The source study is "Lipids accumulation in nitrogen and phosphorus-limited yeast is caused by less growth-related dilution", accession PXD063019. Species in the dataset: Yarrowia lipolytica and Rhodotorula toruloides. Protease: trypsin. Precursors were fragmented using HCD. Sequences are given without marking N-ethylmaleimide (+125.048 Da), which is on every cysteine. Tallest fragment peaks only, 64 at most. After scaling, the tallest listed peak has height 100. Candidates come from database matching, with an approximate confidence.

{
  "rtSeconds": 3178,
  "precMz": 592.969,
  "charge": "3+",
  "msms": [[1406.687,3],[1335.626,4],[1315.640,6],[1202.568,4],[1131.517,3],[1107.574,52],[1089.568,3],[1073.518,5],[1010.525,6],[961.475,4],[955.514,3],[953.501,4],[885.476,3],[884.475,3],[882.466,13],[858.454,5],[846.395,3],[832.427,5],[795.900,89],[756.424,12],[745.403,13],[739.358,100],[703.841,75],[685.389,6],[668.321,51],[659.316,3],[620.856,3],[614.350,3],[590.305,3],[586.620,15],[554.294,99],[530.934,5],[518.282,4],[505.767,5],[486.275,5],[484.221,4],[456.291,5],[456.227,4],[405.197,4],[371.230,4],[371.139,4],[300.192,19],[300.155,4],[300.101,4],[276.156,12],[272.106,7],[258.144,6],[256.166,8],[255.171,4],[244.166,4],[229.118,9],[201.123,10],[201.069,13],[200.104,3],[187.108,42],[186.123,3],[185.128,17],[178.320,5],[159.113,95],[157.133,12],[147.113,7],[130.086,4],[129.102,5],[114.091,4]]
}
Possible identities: {"SVLAACPGAHGAVLEEK": "99%"}
Modifications: only the fixed ones; Formula: C77H125N21O25S; Share of listed intensity explained: 82%; Backbone bonds with an ion: 13 of 16; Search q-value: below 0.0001; Observed mass: 1775.885 Da; Specificity: one end was not made by the enzyme
Peak annotations: {"147.113": "y1", "276.156": "y2", "405.197": "y3", "518.282": "y4", "745.403": "y7", "882.466": "y8", "953.501": "y9", "1010.525": "y10", "505.767": "y10^2", "1107.574": "y11", "554.294": "y11^2", "1335.626": "y12", "668.321": "y12^2", "703.841": "y13^2", "739.358": "y14^2", "795.900": "y15^2", "530.934": "y15^3", "187.108": "b2", "300.192": "b3", "371.230": "b4", "129.102": "y1-H2O", "130.086": "y1-NH3", "258.144": "y2-H2O", "1089.568": "y11-H2O", "659.316": "y12-H2O^2", "159.113": "a2", "157.133": "internal LA-CO", "185.128": "internal LA", "256.166": "internal LAA", "272.106": "internal AC-CO", "300.101": "internal AC", "371.139": "internal AAC", "484.221": "internal LAAC"}